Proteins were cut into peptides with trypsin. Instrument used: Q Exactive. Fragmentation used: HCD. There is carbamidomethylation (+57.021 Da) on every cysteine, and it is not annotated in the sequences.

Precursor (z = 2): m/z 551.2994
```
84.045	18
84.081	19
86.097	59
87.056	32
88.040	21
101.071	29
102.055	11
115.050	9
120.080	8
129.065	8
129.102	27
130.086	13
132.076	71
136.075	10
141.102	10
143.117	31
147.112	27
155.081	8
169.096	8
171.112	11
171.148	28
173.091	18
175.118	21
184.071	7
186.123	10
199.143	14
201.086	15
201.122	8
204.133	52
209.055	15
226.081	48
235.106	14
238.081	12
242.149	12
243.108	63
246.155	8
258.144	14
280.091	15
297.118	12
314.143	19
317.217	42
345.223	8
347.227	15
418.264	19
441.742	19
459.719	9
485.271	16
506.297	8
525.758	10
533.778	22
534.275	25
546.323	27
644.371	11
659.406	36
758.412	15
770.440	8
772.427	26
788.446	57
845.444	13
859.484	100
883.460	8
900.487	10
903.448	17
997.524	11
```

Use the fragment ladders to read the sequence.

The 2+ precursor at m/z 551.2994 corresponds to a neutral mass of 1100.584 Da.

Reading the y ions from the C-terminus, with water plus a proton (19.018) as the start:
y1 147.112: +128.094 = K
y3 347.227: +200.115 = a gap (could be L/I + S, or T + V, in either order)
y4 418.264: +71.037 = A
y5 546.323: +128.059 = Q
y6 659.406: +113.083 = L/I
y7 788.446: +129.040 = E
y8 859.484: +71.038 = A
From: last y ion; to: whole peptide (MH+); difference: 242.11 = a gap (could be E + L/I, or N + Q, in either order)

b series, reading in from the N-terminus, initial value a proton (1.007):
b2 243.108: +242.101 = a gap (could be N + Q, in either order)
b3 314.143: +71.035 = A

The steps fix (242.101 Da)AELQA(200.115 Da)K, where a mass stands for residues that they leave open. Any L could be I.

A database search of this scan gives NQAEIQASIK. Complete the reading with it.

242.101: NQ, 242.102 by calculation
200.115: SI, 200.116 by calculation
Peptide mass: 1100.583 Da (calculated).

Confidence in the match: very high, 99%
Peaks accounted for:
  84.045 immonium E-H2O
  84.081 immonium K-NH3
  86.097 immonium L/I
  87.056 a1
  101.071 immonium Q
  102.055 immonium E
  129.102 y1-H2O
  130.086 y1-NH3
  147.112 y1
  173.091 int AE-CO
  201.086 int AE
  201.122 int SI
  226.081 b2-NH3
  242.149 int IQ
  243.108 b2
  297.118 b3-NH3
  314.143 b3
  347.227 y3
  418.264 y4
  485.271 y9-H2O^2
  546.323 y5
  659.406 y6
  770.440 y7-H2O
  788.446 y7
  859.484 y8